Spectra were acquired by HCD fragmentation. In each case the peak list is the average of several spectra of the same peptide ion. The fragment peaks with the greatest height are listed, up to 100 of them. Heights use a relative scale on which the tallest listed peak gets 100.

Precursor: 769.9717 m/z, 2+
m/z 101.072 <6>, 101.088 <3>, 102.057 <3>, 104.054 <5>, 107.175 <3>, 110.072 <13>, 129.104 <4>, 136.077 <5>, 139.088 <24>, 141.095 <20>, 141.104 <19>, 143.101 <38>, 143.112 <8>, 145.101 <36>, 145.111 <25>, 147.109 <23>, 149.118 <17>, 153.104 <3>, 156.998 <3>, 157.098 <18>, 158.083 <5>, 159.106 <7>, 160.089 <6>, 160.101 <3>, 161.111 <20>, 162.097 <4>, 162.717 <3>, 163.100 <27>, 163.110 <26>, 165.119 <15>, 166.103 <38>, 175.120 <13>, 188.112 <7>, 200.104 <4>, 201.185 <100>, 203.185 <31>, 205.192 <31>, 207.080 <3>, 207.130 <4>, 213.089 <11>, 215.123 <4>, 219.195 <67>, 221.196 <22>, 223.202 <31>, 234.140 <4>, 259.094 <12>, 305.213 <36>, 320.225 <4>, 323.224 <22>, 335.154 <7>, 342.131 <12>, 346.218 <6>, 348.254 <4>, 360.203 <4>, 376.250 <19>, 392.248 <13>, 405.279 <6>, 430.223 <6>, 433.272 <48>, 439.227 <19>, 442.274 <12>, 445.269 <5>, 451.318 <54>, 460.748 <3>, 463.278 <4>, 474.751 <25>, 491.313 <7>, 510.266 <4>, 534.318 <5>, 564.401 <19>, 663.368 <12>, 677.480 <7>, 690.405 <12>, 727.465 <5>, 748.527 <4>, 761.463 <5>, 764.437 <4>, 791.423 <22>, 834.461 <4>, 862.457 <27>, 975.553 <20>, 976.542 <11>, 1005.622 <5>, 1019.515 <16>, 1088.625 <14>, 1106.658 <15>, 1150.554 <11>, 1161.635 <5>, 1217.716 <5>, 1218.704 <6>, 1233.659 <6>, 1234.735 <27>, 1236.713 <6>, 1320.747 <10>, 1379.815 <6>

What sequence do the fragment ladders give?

At charge 2+, a precursor m/z of 769.9717 gives a neutral mass of 1537.929 Da.

y ladder (C-terminus first), start = water + proton (19.018):
y1 451.318: +432.300 = K(+304.21)
y2 564.401: +113.083 = L/I
y3 677.480: +113.079 = L/I
y4 748.527: +71.047 = A
y6 1005.622: +257.095 = a gap, perhaps E + Q
y7 1106.658: +101.036 = T
The whole peptide (MH+) lies 432.28 above the last y ion, matching Q with the terminal +304.21

b series, read from the N-terminus, starting from a proton (1.007):
b1 433.272: +432.265 = Q with the terminal +304.21
b2 534.318: +101.046 = T
b3 663.368: +129.050 = E
b4 791.423: +128.055 = Q
b5 862.457: +71.034 = A
b6 975.553: +113.096 = L/I
b7 1088.625: +113.072 = L/I
Beyond the last b ion, up to the whole peptide (MH+, less water): 432.30 = K(+304.21)

The match is (+304.21)-QTEQALLK(+304.21) (calculated mass 1537.929 Da). The mass differences alone cannot distinguish L from I.

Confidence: 99%
Peaks accounted for: 451.318 -> y1, 433.272 -> b1, 305.213 -> tag ion, 862.457 -> b5, 791.423 -> b4, 975.553 -> b6, 564.401 -> y2, 1106.658 -> y7, 1088.625 -> b7, 663.368 -> b3, 976.542 -> b6 isotope, 677.480 -> y3, 405.279 -> a1, 101.072 -> imm(Q), 761.463 -> precursor-NH3++, 534.318 -> b2, 1005.622 -> y6, 834.461 -> a5, 748.527 -> y4, 102.057 -> imm(E)